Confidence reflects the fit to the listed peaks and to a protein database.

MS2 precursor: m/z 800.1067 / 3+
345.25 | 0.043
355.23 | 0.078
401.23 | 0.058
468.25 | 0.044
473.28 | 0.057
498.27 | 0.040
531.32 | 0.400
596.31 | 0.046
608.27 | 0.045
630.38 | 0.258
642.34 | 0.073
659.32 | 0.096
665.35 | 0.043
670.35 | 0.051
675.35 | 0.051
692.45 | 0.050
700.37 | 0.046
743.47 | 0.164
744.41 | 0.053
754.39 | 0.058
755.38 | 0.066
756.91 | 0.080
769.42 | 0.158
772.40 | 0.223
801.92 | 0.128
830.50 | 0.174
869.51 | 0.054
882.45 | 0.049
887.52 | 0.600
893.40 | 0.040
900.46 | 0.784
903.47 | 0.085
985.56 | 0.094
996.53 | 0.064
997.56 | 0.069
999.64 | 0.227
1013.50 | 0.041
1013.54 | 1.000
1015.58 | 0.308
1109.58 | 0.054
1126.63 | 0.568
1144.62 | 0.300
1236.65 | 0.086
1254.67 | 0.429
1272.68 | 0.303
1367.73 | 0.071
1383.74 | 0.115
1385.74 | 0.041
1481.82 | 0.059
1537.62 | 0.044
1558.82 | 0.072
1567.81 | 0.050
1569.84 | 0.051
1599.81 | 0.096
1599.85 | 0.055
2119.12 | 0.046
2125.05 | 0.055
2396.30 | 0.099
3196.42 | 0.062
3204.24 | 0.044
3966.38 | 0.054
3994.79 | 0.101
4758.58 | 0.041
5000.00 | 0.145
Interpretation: MLREELQLLQEQGSLVGEVVK
Match confidence: 0.99
Other contenders: none
Chemical formula: C104H180N28O34S
Precursor mass error: +1.9 ppm
Backbone bonds with an ion: 14 of 20
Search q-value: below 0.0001
Peak identities:
345.25: y3
355.23: LQL internal
401.23: b3
498.27: b8-H2O(2+)
531.32: y5
630.38: y6
659.32: b5
743.47: y7
744.41: a6
754.39: b6-H2O
755.38: b6-NH3
772.40: b6
830.50: y8
869.51: y9-H2O
882.45: b7-H2O
887.52: y9
900.46: b7
985.56: a8
997.56: y10-H2O
1013.54: b8
1015.58: y10
1126.63: b9
1144.62: y11
1272.68: y12
1383.74: b11
1481.82: y14-NH3

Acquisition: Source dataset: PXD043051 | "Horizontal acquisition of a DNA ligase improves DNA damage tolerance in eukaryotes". Taxonomy: Adineta vaga. Sample conditions: material: whole animal soluble protein extract. The proteins were cleaved with trypsin. Instrument = timsTOF Pro.